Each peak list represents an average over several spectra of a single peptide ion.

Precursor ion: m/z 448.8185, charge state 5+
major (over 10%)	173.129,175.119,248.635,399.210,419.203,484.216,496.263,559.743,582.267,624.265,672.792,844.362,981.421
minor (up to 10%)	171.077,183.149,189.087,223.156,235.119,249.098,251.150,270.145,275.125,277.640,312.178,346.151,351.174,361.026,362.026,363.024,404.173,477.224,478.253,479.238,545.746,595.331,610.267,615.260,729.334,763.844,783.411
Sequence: FRDYFDHHEPLSTVPSHR
Posterior probability: 99%
PTMs: none | Molecular formula: C101H142N30O29 | Intensity explained: 76% | Bonds covered: 14 of 17 | Protein's organism: Escherichia coli
Explained peaks: y4 = 496.263; b9++ = 624.265; y4++ = 248.635; y1 = 175.119; y3 = 399.210; b6 = 844.362; b7 = 981.421; b10++ = 672.792; b8++ = 559.743; b3 = 419.203; b4 = 582.267; b5 = 729.334; y2 = 312.178; y4-H2O = 478.253; b12-H2O++ = 763.844; y5 = 595.331; internal-HH = 275.125; internal-ST-H2O = 171.077; b9-H2O++ = 615.260; internal-HHE = 404.173; internal-ST = 189.087; y7 = 783.411; y4-NH3 = 479.238

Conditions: Species of origin: Escherichia coli. Peptide fragmentation: HCD.